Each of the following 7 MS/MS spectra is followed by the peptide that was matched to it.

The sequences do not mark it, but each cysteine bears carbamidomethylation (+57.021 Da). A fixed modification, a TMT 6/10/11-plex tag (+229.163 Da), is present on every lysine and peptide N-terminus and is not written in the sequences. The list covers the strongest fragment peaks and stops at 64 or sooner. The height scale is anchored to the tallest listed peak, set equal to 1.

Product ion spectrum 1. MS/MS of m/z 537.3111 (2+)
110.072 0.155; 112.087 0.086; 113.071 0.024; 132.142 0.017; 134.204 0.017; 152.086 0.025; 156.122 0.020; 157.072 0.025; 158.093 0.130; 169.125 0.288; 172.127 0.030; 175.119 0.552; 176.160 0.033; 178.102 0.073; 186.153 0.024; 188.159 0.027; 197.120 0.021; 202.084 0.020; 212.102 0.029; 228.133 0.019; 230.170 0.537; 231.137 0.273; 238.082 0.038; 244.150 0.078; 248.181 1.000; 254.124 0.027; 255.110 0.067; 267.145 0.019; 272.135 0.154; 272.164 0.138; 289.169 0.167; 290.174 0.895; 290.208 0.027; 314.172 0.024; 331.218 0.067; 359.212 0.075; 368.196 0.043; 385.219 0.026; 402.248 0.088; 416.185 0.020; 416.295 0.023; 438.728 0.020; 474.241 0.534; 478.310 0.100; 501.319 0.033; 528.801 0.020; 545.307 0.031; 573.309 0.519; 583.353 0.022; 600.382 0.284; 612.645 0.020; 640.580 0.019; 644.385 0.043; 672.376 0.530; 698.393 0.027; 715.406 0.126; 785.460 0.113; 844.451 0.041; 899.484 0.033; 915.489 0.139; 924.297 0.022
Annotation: y1 +R = 175.119, y3 +LN = 402.248, y4 +V = 501.319, y5 +V = 600.382, y6 +D = 715.406, b1 +E = 359.212, b2 +D = 474.241, b3 +V = 573.309, b4 +V = 672.376, b5 +L = 785.460, y1-NH3 = 158.093, y2-NH3 = 272.135, y3-NH3 = 385.219, y5-NH3 = 583.353, a1 = 331.218, a4 = 644.385, precursor-NH3^2 = 528.801, int LN = 228.133, int DVV = 314.172, imm. R-NH3 = 112.087, tag ion = 230.170
Peptide call: EDVVLNR (98%)
Bonds covered: 6 of 6
Organism: Homo sapiens

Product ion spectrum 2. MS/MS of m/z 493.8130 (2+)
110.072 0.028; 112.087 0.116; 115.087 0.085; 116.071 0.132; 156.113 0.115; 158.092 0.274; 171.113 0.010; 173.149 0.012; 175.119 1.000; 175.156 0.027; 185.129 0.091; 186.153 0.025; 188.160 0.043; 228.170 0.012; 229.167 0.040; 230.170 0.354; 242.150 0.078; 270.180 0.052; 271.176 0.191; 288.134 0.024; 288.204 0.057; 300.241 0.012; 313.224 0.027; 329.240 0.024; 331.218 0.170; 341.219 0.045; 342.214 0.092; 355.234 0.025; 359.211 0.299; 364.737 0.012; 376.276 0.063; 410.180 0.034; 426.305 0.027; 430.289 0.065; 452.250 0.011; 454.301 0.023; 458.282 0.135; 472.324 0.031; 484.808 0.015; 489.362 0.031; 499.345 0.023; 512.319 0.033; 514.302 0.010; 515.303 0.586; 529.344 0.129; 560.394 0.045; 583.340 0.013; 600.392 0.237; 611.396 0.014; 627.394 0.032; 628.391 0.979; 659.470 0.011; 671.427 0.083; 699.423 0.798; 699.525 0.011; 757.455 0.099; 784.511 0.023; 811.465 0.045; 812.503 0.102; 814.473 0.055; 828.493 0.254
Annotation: y1 +R = 175.119, y2 +L = 288.204, y4 +LA = 472.324, y5 +G = 529.344, b1 +E = 359.211, b2 +V = 458.282, b3 +G = 515.303, b4 +L = 628.391, b5 +A = 699.423, b6 +L = 812.503, y1-NH3 = 158.092, y2-NH3 = 271.176, y3-NH3 = 342.214, y5-NH3 = 512.319, y6-NH3 = 611.396, a1 = 331.218, a2 = 430.289, a4 = 600.392, a5 = 671.427, a6 = 784.511, precursor-H2O^2 = 484.808, int GL = 171.113, int LA = 185.129, int GLA = 242.150, int VGL = 270.180, int VGLA = 341.219, int GLAL = 355.234, imm. R-NH3 = 112.087, tag ion = 230.170
Peptide call: EVGLALR (95%)
Bonds covered: 6 of 6

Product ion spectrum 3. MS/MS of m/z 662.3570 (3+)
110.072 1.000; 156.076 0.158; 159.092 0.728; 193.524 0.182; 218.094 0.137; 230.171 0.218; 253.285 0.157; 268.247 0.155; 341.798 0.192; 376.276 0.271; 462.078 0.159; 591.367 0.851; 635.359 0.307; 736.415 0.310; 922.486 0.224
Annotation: y1 +K = 376.276, y4 +GGT = 591.367, b3 +ELY = 635.359, b4 +T = 736.415, b5 +W = 922.486, imm. W = 159.092, tag ion = 230.171
Peptide call: ELYTWVNMQGGTK (90%)
Bonds covered: 5 of 12
Organism: Homo sapiens

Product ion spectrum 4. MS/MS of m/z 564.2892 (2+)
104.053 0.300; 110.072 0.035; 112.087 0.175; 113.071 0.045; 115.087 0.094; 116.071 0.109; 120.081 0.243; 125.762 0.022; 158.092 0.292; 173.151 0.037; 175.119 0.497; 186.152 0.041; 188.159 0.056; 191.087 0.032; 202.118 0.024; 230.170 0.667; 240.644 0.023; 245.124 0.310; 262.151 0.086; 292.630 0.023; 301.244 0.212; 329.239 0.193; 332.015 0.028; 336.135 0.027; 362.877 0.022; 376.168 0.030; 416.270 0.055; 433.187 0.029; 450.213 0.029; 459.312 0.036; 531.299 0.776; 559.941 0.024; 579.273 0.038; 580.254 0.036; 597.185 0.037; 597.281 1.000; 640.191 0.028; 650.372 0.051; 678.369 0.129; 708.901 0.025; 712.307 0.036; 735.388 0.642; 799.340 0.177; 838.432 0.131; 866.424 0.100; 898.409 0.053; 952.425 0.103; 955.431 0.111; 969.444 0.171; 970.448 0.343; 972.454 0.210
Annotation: y1 +R = 175.119, y2 +S = 262.151, y4 +GM = 450.213, y5 +F = 597.281, y6 +D = 712.307, y7 +S = 799.340, b1 +V = 329.239, b2 +S = 416.270, b3 +D = 531.299, b4 +F = 678.369, b5 +G = 735.388, b6 +M = 866.424, y1-NH3 = 158.092, y2-NH3 = 245.124, y3-NH3 = 376.168, y4-NH3 = 433.187, y5-H2O = 579.273, y5-NH3 = 580.254, a1 = 301.244, a4 = 650.372, a6 = 838.432, int FGM = 336.135, imm. M = 104.053, imm. R-NH3 = 112.087, imm. F = 120.081, tag ion = 230.170
Peptide call: VSDFGMSR (99%)
Bonds covered: 7 of 7
Organism: Homo sapiens

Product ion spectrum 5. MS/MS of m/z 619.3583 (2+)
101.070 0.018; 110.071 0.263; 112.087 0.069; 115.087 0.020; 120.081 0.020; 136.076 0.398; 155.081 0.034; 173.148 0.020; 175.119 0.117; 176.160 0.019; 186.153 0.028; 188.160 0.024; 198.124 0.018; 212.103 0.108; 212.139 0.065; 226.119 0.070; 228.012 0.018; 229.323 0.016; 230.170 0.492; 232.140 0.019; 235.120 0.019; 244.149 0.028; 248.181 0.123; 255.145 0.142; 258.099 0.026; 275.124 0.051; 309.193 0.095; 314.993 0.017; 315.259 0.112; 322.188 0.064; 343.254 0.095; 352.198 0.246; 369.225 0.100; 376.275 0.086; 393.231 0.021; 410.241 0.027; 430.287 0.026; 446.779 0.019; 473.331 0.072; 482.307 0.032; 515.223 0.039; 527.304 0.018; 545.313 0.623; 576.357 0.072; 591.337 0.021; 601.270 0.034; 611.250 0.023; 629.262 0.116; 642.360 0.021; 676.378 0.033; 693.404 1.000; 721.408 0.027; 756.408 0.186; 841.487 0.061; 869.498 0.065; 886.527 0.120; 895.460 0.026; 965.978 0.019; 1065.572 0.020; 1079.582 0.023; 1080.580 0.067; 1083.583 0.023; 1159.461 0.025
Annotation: y1 +R = 175.119, y3 +PP = 369.225, y4 +L = 482.307, y6 +PN = 693.404, y8 +SD = 895.460, b1 +I = 343.254, b2 +S = 430.287, b3 +D = 545.313, b4 +P = 642.360, b5 +N = 756.408, b6 +L = 869.498, y2-NH3 = 255.145, y3-NH3 = 352.198, y6-NH3 = 676.378, b3-H2O = 527.304, a1 = 315.259, int PN = 212.103, imm. R-NH3 = 112.087, tag ion = 230.170
Peptide call: ISDPNLPPR (99%)
Bonds covered: 7 of 8
Organism: Homo sapiens

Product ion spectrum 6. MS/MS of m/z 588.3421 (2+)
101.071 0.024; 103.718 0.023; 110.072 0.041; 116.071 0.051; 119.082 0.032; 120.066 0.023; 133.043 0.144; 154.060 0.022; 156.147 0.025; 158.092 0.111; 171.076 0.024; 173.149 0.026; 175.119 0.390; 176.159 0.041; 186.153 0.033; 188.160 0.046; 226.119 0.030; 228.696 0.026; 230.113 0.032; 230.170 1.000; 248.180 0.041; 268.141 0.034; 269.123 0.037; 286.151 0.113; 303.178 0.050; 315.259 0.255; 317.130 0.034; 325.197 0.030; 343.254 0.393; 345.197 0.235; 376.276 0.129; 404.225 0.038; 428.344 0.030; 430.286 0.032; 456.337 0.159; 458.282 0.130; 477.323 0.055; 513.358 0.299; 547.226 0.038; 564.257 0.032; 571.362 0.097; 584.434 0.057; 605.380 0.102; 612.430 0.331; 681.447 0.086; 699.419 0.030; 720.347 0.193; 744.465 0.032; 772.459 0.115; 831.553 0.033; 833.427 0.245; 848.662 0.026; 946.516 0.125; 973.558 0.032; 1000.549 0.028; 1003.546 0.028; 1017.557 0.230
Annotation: y1 +R = 175.119, y2 +Q = 303.178, y3 +T = 404.225, y4 +C = 564.257, y6 +GV = 720.347, y7 +I = 833.427, b1 +L = 343.254, b2 +I = 456.337, b3 +G = 513.358, b4 +V = 612.430, b5 +C = 772.459, y1-NH3 = 158.092, y2-NH3 = 286.151, y4-NH3 = 547.226, a1 = 315.259, a2 = 428.344, a4 = 584.434, a5 = 744.465, int TQ = 230.113, int GVC = 317.130, imm. Q = 101.071, imm. C(cam) = 133.043, tag ion = 230.170
Peptide call: LIGVCTQR (99%)
Bonds covered: 7 of 7
Organism: Homo sapiens

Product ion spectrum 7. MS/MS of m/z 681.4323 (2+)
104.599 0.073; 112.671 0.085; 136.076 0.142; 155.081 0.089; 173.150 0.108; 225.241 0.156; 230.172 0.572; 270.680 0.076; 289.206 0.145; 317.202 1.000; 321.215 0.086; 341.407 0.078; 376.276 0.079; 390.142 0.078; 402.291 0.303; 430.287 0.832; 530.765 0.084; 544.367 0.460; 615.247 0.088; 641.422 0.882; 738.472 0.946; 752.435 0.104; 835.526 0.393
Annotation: y1 +K = 376.276, y3 +PA = 544.367, y4 +P = 641.422, y4^2 = 321.215, y5 +P = 738.472, y6 +P = 835.526, b1 +S = 317.202, b2 +L = 430.287, a1 = 289.206, a2 = 402.291, tag ion = 230.172
Peptide call: SLPPPPPAK (99%)
Bonds covered: 7 of 8
Organism: Homo sapiens

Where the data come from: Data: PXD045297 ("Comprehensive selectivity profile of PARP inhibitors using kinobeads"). Derived from Homo sapiens. The proteins were cleaved with trypsin.